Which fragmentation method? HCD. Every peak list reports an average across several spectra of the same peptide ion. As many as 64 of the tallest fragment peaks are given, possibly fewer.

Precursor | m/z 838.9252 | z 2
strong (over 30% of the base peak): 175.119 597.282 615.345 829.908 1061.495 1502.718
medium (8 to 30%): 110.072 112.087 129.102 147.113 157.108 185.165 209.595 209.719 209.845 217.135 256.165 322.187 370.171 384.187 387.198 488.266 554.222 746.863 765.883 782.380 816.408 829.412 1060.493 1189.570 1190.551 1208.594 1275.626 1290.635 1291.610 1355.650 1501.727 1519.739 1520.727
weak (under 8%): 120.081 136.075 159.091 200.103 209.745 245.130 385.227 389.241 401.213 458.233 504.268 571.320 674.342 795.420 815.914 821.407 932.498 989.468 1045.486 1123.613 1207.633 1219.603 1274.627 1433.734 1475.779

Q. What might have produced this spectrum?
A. {"IAHFFEHYKDLEK": "99%"}

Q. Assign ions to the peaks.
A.
- imm H, 110.072
- imm F, 120.081
- y1-H2O, 129.102
- imm Y, 136.075
- y1, 147.113
- b3, 322.187
- y3, 389.241
- y7-NH3++, 458.233
- y4, 504.268
- y5-NH3, 615.345
- y11++, 746.863
- b12++, 765.883
- y12++, 782.380
- y6, 795.420
- prec-H2O++, 829.908
- y7, 932.498
- b8, 1045.486
- y9, 1208.594
- y10, 1355.650

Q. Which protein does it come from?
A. Inorganic pyrophosphatase (ppa, P0A7A9), residues 135 to 147.